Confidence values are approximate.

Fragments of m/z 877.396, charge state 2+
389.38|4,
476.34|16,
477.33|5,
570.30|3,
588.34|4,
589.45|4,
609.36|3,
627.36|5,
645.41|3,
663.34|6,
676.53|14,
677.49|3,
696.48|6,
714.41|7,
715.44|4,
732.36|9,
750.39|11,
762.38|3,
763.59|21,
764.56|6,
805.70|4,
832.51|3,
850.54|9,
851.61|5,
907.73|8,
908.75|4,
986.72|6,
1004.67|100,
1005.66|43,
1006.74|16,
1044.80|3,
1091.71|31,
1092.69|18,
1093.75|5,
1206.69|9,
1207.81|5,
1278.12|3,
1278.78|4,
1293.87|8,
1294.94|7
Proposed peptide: GSSGD(+57.02)SDSPGSSSLSLTR
Estimated confidence: tentative, 45%
Competing matches: (+57.02)-GSSGDSDSPGSSSLSLTR - doubtful, 25%; anything else - doubtful, 30%
These differ only in where the modification sits.
Matched peaks, assuming the first: y3 (389.38); y4 (476.34); y5 (589.45); y6 (676.53); y7 (763.59); y8 (850.54); y9 (907.73); y10 (1004.67); y11 (1091.71); y12 (1206.69); y13 (1293.87); y16(2+) (805.70); b7 (663.34); b8 (750.39); y8-H2O (832.51); y10-H2O (986.72); b7-H2O (645.41); b8-H2O (732.36); y4 M+1 (477.33); y6 M+1 (677.49); y7 M+1 (764.56); y8 M+1 (851.61); y9 M+1 (908.75); y10 M+1 (1005.66); y11 M+1 (1092.69); y12 M+1 (1207.81); y13 M+1 (1294.94)

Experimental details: The sample comes from Homo sapiens. The sample: strain: MDA-MB-231; material: cells; extract: avidin pulldown of biotinylated proteins. Enzyme used for proteolysis: trypsin. Source instrument: LTQ Orbitrap Velos. Fragments were measured at unit resolution, so match them within 0.5 m/z.